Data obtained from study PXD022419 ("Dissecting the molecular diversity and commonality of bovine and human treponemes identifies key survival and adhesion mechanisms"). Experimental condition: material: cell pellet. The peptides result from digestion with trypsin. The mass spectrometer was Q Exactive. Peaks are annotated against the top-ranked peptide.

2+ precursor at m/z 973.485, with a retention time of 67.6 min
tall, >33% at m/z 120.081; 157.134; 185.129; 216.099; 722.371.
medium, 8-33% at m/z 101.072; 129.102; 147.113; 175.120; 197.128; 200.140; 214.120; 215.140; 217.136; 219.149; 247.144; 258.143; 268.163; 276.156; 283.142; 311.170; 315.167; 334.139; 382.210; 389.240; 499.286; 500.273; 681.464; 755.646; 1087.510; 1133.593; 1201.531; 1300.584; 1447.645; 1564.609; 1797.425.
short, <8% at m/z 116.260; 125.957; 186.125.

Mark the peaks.
y1 = 147.11 | y2 = 276.16 | y3 = 389.24 | y6 = 722.37 | y9 = 1087.51 | y10 = 1201.53 | y11 = 1300.58 | y12 = 1447.65 | b2 = 185.13 | b5 = 499.29 | y1-H2O = 129.10 | y2-H2O = 258.14 | y4-H2O = 500.27 | b3-H2O = 268.16 | b4-H2O = 382.21 | a2 = 157.13 | internal-NV-CO = 186.13 | internal-LT-H2O = 197.13 | internal-NV = 214.12 | internal-LT = 215.14 | internal-TN = 216.10 | internal-VF-CO = 219.15 | internal-VF = 247.14 | internal-TNV = 315.17 | internal-GFE = 334.14 | imm F = 120.08

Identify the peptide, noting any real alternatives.
ALTNVFVNSYDGFELEK
Match probability: 99%

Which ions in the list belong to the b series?
b2 and b5.

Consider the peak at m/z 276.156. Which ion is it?
Assignment for m/z 276.156: y2, i.e. the last 2 residues (EK), charge 1+.

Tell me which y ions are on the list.
y1, y2, y3, y6, y9, y10, y11 and y12.

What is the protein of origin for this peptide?
Flagellar filament outer layer protein FlaA (FUT82_03550, A0A0B7GV46, Treponema phagedenis), residues 208 to 224.